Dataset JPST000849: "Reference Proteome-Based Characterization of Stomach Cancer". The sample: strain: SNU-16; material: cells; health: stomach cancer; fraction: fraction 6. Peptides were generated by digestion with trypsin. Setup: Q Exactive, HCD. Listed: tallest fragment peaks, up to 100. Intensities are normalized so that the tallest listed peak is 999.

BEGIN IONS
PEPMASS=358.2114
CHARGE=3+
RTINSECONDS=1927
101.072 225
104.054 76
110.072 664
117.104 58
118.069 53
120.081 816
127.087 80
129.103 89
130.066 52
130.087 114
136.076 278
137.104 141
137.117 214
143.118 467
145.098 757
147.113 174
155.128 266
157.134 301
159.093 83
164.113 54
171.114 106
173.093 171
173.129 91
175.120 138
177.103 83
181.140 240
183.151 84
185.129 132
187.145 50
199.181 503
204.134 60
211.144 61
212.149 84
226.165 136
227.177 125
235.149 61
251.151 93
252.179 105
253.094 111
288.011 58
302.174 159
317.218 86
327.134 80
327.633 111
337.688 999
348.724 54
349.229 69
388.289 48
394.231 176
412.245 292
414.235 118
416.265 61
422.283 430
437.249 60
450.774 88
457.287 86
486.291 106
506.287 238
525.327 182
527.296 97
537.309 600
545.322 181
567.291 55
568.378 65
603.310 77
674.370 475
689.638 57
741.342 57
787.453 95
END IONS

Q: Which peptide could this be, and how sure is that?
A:
* TALIHDGLAR(+6.02) - 0.99

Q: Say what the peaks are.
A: 110.072: imm(H) | 145.098: a2+ | 164.113: y1-NH3+ | 173.093: b2+ | 181.140: y1+ | 235.149: y2-NH3+ | 252.179: y2+ | 337.688: y6++ | 394.231: y7++ | 422.283: y4+ | 450.774: y8++ | 486.291: y9++ | 537.309: y5+ | 674.370: y6+ | 787.453: y7+

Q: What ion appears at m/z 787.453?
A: m/z 787.453, ion y7+, the last 7 residues (IHDGLAR), charge 1+.

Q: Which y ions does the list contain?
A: y1, y2, y4, y5, y6, y7, y8 and y9.

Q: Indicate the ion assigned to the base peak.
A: What appears at m/z 337.688 is y6++, namely the last 6 residues (HDGLAR), charge 2+.